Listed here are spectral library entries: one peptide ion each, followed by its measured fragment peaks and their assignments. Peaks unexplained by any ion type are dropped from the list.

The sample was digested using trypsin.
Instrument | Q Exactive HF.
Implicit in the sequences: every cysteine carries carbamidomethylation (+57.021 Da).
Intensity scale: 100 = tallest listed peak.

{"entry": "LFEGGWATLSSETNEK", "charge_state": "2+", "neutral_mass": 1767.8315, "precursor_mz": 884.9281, "peaks": [[129.10, 17, "y1-H2O"], [130.09, 7, "y1-NH3"], [147.11, 13, "y1"], [159.09, 27, "imm W"], [233.17, 100, "a2"], [244.09, 6, "EGG internal"], [258.15, 7, "y2-H2O"], [261.16, 49, "b2"], [276.16, 8, "y2"], [301.13, 12, "GGW internal"], [334.14, 6, "FEG internal"], [373.17, 8, "y3-NH3"], [390.20, 19, "b3"], [474.22, 6, "y4-NH3"], [491.25, 21, "y4"], [531.26, 7, "y10-H2O^2"], [620.29, 8, "y5"], [707.32, 13, "y6"], [794.35, 25, "y7"], [907.44, 11, "y8"], [1008.49, 12, "y9"], [1079.52, 13, "y10"], [1493.68, 10, "b14"]]}
Reliability: 0.99

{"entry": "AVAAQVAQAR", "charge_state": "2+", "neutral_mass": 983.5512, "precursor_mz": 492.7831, "peaks": [[72.08, 36, "imm V"], [84.04, 7, "imm Q-NH3"], [101.07, 19, "imm Q"], [115.09, 9, "AA-CO internal"], [143.08, 13, "AA internal"], [143.12, 100, "a2"], [158.09, 2, "y1-NH3"], [171.11, 79, "b2"], [175.12, 10, "y1"], [200.10, 12, "AQ internal"], [242.15, 37, "b3"], [246.16, 8, "y2"], [271.14, 17, "AAQ internal"], [285.19, 4, "a4"], [299.17, 2, "AQV internal"], [313.19, 6, "b4"], [336.69, 3, "y6^2"], [357.19, 4, "y3-NH3"], [370.21, 5, "VAAQ internal"], [374.22, 7, "y3"], [428.22, 3, "y4-NH3"], [441.24, 3, "b5"], [445.25, 37, "y4"], [544.32, 42, "y5"], [655.36, 8, "y6-NH3"], [672.38, 36, "y6"], [743.42, 33, "y7"], [797.42, 3, "y8-NH3"], [814.45, 58, "y8"]]}
Reliability: 0.99